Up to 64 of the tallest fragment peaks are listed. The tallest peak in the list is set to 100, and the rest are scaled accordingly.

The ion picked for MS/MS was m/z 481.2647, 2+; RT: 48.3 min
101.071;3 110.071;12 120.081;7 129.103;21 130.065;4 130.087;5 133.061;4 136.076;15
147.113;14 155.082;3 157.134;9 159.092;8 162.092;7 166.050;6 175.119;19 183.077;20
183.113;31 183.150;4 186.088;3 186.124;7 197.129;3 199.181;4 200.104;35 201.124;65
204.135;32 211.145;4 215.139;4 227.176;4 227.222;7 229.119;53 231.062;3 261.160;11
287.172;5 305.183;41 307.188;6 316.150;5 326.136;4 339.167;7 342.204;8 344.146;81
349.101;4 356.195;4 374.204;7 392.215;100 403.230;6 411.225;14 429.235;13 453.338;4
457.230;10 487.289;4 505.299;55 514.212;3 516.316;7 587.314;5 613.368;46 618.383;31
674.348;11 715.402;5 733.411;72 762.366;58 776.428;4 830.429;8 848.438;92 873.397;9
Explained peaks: 147.113 is y1, 204.135 is y2, 305.183 is y3, 392.215 is y4, 505.299 is y5, 618.383 is y6, 733.411 is y7, 848.438 is y8, 229.119 is b2, 344.146 is b3, 457.230 is b4, 129.103 is y1-H2O, 130.087 is y1-NH3, 186.124 is y2-H2O, 287.172 is y3-H2O, 374.204 is y4-H2O, 487.289 is y5-H2O, 715.402 is y7-H2O, 830.429 is y8-H2O, 326.136 is b3-H2O, 201.124 is a2, 316.150 is a3, 429.235 is a4, 199.181 is int(LI-CO), 227.176 is int(LI), 231.062 is int(DD), 342.204 is int(DLI)
First choice: LDDLISTGK (almost certain)
Formula: C41H72N10O16
Calculated mass: 960.5128 Da
Cleavages seen: 8 of 8
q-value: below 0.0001
Protein's organism: Danio rerio
Measured neutral mass: 960.515 Da
Residues whose order the peaks leave open: none

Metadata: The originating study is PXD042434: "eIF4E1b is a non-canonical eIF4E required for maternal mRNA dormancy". Species: Danio rerio. The protease used was trypsin. Fragmentation: HCD.